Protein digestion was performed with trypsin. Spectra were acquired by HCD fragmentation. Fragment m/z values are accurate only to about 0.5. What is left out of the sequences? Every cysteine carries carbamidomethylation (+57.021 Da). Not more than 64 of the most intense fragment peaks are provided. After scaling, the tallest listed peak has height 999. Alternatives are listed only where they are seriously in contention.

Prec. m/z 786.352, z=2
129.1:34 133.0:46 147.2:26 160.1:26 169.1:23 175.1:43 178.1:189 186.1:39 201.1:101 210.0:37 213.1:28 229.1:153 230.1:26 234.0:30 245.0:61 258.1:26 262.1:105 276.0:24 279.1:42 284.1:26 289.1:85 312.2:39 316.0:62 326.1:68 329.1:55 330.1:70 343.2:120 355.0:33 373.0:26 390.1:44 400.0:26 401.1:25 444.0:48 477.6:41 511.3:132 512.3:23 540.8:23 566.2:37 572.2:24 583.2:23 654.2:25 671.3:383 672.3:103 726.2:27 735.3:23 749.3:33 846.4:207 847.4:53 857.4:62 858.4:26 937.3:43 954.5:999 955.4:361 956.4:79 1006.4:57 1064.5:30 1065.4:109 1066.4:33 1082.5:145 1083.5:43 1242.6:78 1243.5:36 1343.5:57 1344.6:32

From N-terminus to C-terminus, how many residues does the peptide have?
Residue count: 14.

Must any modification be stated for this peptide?
Negative.

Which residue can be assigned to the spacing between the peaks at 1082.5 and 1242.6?
Observed difference: 160.1. Matching residue: cysteine (C) with carbamidomethylation. Residue mass: 160.0.

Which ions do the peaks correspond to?
y1	175.1
y3	343.2
y5	511.3
y6	671.3
y8	857.4
y9	954.5
y10	1082.5
y11	1242.6
y12	1343.5
b2	229.1
b3	330.1
y3-NH3	326.1
y6-NH3	654.2
y9-NH3	937.3
y10-H2O	1064.5
y10-NH3	1065.4
b3-H2O	312.2
a2	201.1
y5 isotope	512.3
y6 isotope	672.3
y8 isotope	858.4
y9 isotope	955.4
y10-NH3 isotope	1066.4
y10 isotope	1083.5
y11 isotope	1243.5
y12 isotope	1344.6

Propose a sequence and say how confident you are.
VETCQPADCPAPAR
Estimated probability: 99%

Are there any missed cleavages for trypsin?
None.

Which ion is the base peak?
m/z 954.5: y9, the last 9 residues (PADCPAPAR), charge 1+.

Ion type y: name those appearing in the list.
y1, y3, y5, y6, y8, y9, y10, y11 and y12.

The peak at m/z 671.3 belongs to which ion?
m/z 671.3 = y6; the last 6 residues (CPAPAR), charge 1+.